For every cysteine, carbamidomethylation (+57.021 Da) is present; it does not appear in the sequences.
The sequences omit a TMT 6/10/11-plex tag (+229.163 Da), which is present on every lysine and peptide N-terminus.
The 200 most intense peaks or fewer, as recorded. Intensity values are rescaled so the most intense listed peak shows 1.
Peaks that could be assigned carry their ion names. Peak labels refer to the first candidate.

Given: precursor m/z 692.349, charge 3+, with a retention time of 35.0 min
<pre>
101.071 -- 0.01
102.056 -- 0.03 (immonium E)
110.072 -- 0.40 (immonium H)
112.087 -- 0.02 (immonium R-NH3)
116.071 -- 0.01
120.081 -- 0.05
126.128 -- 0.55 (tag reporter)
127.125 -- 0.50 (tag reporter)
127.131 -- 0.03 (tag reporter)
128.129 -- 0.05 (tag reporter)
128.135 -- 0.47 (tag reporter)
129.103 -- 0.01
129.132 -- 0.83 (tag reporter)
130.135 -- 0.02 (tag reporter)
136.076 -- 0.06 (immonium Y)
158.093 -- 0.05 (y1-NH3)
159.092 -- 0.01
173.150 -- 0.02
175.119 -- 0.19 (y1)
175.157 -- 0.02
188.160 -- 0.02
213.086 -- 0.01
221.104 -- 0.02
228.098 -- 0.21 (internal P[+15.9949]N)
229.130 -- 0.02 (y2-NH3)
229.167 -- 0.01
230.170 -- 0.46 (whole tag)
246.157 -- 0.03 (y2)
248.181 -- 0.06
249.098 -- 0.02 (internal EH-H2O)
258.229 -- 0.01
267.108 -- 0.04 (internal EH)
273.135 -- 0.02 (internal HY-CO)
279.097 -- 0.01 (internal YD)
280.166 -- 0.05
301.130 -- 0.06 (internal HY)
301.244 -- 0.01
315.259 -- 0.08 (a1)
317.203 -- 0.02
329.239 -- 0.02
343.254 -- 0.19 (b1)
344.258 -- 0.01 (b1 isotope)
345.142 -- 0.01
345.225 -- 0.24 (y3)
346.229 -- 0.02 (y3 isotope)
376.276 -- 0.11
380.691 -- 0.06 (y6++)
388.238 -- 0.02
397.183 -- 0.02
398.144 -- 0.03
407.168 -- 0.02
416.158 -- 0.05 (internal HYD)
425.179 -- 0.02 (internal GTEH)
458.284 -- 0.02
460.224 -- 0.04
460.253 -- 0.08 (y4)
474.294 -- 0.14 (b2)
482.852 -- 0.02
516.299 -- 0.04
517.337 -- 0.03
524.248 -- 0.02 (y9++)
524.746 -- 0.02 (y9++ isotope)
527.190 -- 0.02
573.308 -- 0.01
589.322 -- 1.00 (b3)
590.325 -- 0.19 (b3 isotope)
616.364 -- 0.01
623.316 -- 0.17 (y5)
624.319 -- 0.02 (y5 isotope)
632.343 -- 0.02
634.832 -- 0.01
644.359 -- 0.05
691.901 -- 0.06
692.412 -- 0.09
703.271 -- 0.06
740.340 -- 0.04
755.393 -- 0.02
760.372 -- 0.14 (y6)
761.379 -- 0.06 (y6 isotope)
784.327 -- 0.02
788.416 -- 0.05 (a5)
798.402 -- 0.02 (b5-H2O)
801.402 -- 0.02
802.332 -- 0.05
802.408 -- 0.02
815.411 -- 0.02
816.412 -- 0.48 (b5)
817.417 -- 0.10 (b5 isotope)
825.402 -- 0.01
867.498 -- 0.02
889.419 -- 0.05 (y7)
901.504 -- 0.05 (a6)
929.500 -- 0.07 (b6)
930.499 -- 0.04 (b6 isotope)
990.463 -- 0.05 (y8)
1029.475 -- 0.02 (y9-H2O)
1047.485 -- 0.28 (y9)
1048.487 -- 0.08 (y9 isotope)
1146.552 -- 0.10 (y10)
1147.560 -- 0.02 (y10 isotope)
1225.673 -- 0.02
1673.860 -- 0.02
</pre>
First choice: IMDP[+15.9949]NIVGTEHYDVAR
Match probability: 0.98
Formula: C87[13C]4H144N23[15N]O29S
Protein match: ATP synthase subunit beta (atp5f1b, A8WGC6)
Location: 396-411
Taxon: Danio rerio
Order not shown by the fragments: P4-N5

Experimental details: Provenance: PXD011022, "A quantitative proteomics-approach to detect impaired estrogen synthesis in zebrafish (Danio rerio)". The material is from Danio rerio. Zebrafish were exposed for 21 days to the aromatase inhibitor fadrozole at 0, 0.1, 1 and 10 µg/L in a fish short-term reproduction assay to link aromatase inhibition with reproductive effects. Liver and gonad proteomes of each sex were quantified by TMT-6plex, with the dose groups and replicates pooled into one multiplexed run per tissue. Recorded for this sample: material: testis; time: 21 days exposure. Proteolytic enzyme: trypsin. Instrument: Q Exactive.